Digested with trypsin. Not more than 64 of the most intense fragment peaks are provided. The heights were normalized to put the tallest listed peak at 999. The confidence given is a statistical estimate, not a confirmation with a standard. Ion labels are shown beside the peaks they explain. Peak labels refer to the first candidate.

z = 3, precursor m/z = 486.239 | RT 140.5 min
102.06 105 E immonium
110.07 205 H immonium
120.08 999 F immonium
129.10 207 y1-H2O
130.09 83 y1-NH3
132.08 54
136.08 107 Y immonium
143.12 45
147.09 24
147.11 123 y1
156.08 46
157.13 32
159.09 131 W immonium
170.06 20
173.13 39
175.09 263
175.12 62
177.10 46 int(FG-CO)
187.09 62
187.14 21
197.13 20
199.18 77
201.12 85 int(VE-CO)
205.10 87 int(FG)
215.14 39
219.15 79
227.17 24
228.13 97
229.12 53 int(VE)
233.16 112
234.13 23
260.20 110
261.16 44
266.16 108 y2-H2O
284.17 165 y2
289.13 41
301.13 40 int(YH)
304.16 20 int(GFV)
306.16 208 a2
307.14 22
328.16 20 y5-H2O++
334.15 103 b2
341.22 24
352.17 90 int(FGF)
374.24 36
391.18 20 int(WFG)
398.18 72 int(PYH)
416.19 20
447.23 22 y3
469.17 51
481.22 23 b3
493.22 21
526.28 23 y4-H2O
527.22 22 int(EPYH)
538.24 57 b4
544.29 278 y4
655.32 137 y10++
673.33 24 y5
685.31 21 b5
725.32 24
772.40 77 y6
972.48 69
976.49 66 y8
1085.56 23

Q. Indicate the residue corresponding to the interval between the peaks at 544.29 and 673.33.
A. For a gap of 129.04, the match is glutamate (E), with residue mass 129.04.

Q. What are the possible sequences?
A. FWFGFVEPYHK (confident, 99%)

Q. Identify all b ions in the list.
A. b2, b3, b4 and b5.

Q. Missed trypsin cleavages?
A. None present.